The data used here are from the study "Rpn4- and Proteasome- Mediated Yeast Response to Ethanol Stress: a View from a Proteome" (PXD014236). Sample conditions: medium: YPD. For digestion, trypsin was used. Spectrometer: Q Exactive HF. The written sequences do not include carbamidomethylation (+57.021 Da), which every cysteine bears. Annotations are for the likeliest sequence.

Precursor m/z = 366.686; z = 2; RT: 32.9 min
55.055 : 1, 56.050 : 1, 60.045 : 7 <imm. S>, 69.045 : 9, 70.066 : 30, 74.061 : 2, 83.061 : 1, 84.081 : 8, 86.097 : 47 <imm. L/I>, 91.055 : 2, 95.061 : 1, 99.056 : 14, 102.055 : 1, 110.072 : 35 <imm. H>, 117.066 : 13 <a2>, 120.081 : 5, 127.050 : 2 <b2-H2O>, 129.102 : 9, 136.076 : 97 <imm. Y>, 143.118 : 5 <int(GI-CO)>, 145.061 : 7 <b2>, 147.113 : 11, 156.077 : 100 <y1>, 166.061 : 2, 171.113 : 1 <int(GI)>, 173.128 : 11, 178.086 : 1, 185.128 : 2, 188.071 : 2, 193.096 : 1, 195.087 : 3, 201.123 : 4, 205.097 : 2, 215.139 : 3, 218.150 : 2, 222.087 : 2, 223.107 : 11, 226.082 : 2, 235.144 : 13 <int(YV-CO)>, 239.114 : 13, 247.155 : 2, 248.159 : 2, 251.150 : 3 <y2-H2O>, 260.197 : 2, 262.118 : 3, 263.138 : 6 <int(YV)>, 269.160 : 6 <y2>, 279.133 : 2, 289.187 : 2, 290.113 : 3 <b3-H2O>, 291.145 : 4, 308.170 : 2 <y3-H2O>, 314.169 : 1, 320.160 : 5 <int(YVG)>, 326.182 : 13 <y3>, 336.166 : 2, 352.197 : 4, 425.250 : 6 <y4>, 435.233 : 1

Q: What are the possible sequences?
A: GSYVGIH
ID confidence: 0.98